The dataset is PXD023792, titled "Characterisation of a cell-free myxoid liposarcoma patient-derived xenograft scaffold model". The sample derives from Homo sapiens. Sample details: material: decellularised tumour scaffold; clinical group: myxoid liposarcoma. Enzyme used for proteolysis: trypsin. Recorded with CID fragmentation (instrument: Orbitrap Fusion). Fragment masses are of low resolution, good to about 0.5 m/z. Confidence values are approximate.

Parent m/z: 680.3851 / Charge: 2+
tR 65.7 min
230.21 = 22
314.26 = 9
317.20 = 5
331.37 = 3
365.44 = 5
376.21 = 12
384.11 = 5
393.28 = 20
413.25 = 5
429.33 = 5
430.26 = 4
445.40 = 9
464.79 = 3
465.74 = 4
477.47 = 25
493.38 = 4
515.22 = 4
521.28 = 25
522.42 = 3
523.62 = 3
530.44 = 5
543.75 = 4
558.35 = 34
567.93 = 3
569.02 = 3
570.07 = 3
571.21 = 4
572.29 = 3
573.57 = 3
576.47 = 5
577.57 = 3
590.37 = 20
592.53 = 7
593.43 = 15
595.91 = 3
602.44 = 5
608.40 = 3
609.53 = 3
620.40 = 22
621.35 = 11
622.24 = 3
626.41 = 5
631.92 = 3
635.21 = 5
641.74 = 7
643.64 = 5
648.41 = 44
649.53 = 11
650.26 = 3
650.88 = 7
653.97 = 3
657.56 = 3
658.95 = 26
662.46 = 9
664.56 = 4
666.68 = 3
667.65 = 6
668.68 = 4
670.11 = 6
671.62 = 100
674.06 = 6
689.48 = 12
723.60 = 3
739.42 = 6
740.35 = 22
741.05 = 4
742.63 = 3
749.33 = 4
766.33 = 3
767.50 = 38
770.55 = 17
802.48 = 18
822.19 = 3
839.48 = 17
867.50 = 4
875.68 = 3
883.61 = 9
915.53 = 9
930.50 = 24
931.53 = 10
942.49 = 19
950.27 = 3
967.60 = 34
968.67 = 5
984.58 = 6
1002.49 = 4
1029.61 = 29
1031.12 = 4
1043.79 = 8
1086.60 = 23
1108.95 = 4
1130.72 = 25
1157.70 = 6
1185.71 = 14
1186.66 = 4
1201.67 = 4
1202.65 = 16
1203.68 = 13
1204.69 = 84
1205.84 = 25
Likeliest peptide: (tmt)-YQVFYVGVR (0.99)
PTMs: a TMT 6/10/11-plex tag on the N-terminus | Error: +0.5 ppm | Cleavages seen: 8 of 8 | Protein match: Sarcospan (SSPN, Q14714) | Residues: 221-229 | Species: Homo sapiens | Observed mass: 1358.756 Da | Order not fixed by the main ion series: none
Fragment matches:
y3 +GVR	331.37
y5 +YV	593.43
y6 +F	740.35
y7 +V	839.48
y8 +Q	967.60
b1 +(tmt)-Y	393.28
b2 +Q	521.28
b3 +V	620.40
b4 +F	767.50
b5 +Y	930.50
b6 +V	1029.61
b7 +G	1086.60
b8 +V	1185.71
y3-NH3	314.26
y4-NH3	413.25
b3-H2O	602.44
a2	493.38
a4	739.42
a8	1157.70
prec-H2O++	671.62
b2 13C	522.42
b3 13C	621.35
b5 13C	931.53
y8 13C	968.67
b8 13C	1186.66